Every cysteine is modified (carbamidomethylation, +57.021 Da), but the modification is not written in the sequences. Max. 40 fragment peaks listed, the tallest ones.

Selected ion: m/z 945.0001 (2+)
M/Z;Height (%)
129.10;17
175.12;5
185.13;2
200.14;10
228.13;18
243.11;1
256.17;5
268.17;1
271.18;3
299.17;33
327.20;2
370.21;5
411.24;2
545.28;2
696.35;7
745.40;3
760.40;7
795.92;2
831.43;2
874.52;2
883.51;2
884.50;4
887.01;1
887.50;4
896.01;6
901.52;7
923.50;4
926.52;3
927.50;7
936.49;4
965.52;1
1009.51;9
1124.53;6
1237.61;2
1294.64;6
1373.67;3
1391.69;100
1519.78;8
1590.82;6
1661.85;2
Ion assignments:
y1: 175.12
y7: 545.28
y9: 745.40
y11: 1009.51
y12: 1124.53
y13: 1237.61
y14: 1294.64
y15: 1391.69
y15(2+): 696.35
y16: 1519.78
y16(2+): 760.40
y17: 1590.82
y17(2+): 795.92
y18: 1661.85
y18(2+): 831.43
b2: 228.13
b3: 299.17
b4: 370.21
y15-H2O: 1373.67
a2: 200.14
a3: 271.18
p-NH3(2+): 936.49
int(LA): 185.13
int(GGGA): 243.11
int(LAA): 256.17
int(PGL): 268.17
Top candidate: (+43.01)-ALAAKPGLDTYSLGGGGAAR
Estimated confidence: very strong, 99%
Runners-up: n/a
Elemental formula: C81H133N25O27
Precursor error: +2.8 ppm
Intensity explained: 80%
Bond coverage: 11 of 19
Protein: Alpha-N-acetylglucosaminidase (NAGLU, P54802)

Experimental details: Organism(s): Homo sapiens. Sample conditions: clinical group: histologically normal; time: adult; material: natural killer cells; extract: basic reversed-phase peptide fractionation; method: basic reversed-phase fractionation, LTQ Orbitrap Elite; fraction: 04. The digestion used trypsin. Fragmentation by HCD.